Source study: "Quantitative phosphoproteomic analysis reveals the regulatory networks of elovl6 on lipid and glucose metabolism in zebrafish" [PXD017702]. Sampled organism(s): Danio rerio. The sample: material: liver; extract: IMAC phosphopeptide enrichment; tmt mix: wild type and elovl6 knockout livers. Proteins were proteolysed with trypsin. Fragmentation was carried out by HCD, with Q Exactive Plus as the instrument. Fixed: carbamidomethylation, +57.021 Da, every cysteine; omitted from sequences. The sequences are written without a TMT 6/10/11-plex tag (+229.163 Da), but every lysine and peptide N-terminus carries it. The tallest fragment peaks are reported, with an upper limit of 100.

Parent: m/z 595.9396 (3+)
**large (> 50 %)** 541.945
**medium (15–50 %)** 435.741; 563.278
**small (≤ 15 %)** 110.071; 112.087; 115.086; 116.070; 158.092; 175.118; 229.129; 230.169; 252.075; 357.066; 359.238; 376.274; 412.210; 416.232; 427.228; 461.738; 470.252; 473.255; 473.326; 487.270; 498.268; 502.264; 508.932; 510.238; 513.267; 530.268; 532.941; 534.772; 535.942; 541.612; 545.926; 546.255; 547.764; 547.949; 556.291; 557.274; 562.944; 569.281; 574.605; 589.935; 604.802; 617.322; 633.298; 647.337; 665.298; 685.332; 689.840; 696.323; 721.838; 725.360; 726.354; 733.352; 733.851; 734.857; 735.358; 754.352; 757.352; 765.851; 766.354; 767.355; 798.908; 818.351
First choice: GEGM(ox)ES(ph)PREEIAR [0.99]
PTMs: oxidation on M4 and phosphorylation on S6 | Monoisotopic mass: 1784.7967 Da | Precursor mass error: +0.1 ppm | Explained intensity: 39% | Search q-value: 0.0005 | Protein match: Pleckstrin homology domain-containing family A member 6 isoform X1 (plekha6, A0AC58GSS8) | Organism: Danio rerio | Measured neutral mass: 1784.797 Da | Stretches of unproven order: G1-E2, M4-S6, P7-R8, I11-A12
Annotated peaks: 112.087: imm(R-NH3) | 158.092: y1-NH3+ | 175.118: y1+ | 229.129: y2-NH3+ | 230.169: cleaved tag | 359.238: y3+ | 416.232: b2+ | 427.228: y7-NH3++ | 435.741: y7++ | 470.252: y8-H3PO4++ | 473.255: b3+ | 510.238: y8-H2O++ | 534.772: y9-H3PO4++ | 556.291: b4-CH4SO+ | 563.278: p-H3PO4+++ | 574.605: p-CH4SO+++ | 589.935: p-H2O+++ | 617.322: y5+ | 665.298: b10-H3PO4++ | 685.332: b5-CH4SO+ | 721.838: b11-H3PO4++ | 757.352: b12-H3PO4++ | 818.351: b6-H3PO4+